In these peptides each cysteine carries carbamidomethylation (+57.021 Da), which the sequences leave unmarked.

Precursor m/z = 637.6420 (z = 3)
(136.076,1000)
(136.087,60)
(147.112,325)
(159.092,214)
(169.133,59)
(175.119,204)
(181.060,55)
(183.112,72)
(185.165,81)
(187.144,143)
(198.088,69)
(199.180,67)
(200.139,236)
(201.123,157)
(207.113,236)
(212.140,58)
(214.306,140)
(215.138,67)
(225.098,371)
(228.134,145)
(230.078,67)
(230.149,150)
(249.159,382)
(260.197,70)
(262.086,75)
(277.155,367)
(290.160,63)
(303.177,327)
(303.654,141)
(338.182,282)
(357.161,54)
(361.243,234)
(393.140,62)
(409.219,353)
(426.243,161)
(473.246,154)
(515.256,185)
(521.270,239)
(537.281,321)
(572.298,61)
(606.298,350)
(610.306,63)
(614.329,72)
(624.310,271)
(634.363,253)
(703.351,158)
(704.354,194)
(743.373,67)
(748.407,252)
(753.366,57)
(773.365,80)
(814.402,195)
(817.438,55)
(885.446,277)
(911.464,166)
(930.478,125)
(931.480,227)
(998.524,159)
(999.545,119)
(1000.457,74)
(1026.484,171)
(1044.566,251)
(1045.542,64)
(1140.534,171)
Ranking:
  HSLAQSFNDYNLCTIK 99%
Elemental formula: C83H127N23O27S; Mass error: +2.6 ppm; Share of listed intensity explained: 54%; Backbone bonds with an ion: 14 of 15; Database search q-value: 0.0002; Order taken from the database: H1-S2
Explained peaks:
- 136.076: Y immonium
- 147.112: y1
- 183.112: int SL-H2O
- 187.144: int TI-CO
- 200.139: int NL-CO
- 201.123: int SL
- 215.138: int TI
- 225.098: b2
- 228.134: int NL
- 230.078: int ND
- 260.197: y2
- 262.086: int CT
- 303.654: b6-H2O^2+
- 338.182: b3
- 361.243: y3
- 393.140: int NDY
- 409.219: b4
- 521.270: y4
- 537.281: b5
- 606.298: b6-H2O
- 624.310: b6
- 634.363: y5
- 748.407: y6
- 753.366: b7-H2O
- 911.464: y7
- 1000.457: b9
- 1026.484: y8
- 1140.534: y9
Another precursor seems to contribute: YLIAAEVPDAGR [z=2] - y1 175.119, b2 277.155, y3 303.177, y5 515.256, y6 614.329, y7 743.373, y8 814.402, y9 885.446, y10 998.524

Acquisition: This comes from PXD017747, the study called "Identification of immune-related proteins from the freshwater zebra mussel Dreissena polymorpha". The sample material stems from Dreissena polymorpha. Proteins were subjected to digestion with trypsin. Measured on Q Exactive HF.